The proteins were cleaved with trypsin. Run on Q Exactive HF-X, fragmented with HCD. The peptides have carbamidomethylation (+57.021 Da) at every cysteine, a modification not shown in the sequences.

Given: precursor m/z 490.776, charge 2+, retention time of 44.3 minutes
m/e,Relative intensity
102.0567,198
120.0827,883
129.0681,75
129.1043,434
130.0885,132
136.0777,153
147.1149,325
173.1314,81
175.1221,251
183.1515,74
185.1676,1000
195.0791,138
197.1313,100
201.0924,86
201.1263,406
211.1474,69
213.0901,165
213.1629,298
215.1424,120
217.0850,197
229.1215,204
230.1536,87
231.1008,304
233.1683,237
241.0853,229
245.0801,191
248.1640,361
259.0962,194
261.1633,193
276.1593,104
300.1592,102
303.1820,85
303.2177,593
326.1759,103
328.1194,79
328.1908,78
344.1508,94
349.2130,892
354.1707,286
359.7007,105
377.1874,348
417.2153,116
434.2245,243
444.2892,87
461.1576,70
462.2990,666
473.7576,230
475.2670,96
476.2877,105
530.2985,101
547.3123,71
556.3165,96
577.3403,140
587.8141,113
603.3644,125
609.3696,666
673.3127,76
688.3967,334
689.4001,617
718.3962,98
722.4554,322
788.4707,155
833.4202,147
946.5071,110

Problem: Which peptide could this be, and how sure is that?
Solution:
1. EELFITTK, 0.99

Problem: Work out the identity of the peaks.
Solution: {"147.1149": "y1 +K", "248.1640": "y2 +T", "349.2130": "y3 +T", "462.2990": "y4 +I", "609.3696": "y5 +F", "722.4554": "y6 +L", "259.0962": "b2 +EE", "129.1043": "y1-H2O", "130.0885": "y1-NH3", "230.1536": "y2-H2O", "444.2892": "y4-H2O", "241.0853": "b2-H2O", "354.1707": "b3-H2O", "102.0567": "a1", "231.1008": "a2", "120.0827": "immonium F"}
Probably mixed in: IVDETDIDILDDKGDKR (4+, m/z 490.76): y1 175.1221, b2 213.1629, y2 303.2177, b3 328.1908, y4 475.2670, y5 603.3644, b6 673.3127, y6 718.3962, y7 833.4202, y8 946.5071